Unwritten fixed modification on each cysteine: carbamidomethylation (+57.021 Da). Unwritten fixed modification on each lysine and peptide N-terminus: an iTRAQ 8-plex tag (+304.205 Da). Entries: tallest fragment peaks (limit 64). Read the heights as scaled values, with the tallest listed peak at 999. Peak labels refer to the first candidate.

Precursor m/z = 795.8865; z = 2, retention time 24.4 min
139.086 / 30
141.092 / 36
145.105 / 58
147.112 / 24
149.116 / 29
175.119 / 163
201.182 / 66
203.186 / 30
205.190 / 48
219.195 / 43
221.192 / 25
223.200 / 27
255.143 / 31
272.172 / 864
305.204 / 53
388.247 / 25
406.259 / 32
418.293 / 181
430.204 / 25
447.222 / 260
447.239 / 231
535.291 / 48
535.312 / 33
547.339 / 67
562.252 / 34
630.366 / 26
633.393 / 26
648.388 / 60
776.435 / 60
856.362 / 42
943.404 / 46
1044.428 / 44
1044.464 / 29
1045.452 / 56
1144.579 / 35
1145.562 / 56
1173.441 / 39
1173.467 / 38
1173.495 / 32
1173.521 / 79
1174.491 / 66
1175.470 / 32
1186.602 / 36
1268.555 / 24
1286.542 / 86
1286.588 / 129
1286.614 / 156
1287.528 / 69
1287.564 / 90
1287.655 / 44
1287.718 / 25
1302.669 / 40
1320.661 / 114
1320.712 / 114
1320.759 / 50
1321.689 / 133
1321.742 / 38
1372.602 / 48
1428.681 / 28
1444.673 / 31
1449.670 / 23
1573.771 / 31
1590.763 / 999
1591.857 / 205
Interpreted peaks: [(175.119, "y1"), (418.293, "b1"), (430.204, "y4-NH3"), (447.239, "y4"), (547.339, "b2"), (562.252, "y5"), (630.366, "b3-H2O"), (648.388, "b3"), (856.362, "y7"), (943.404, "y8"), (1044.428, "y9"), (1173.495, "y10")]
Best candidate: IETSYMDGTNR [confident]
Formula: C59[13C]7H107N18[15N]O24S | Monoisotopic mass: 1589.7662 Da | Precursor mass error: -4.9 ppm | Matched intensity: 17% | Bonds covered: 7 of 10 | Organism: Felis catus | Measured neutral mass: 1589.758 Da

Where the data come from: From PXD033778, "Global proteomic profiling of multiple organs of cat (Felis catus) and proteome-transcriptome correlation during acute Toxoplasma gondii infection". Source species: Felis catus. Sample conditions: time: 7 days post-infection. Cleavage enzyme: trypsin. The instrument in this experiment was TripleTOF 5600.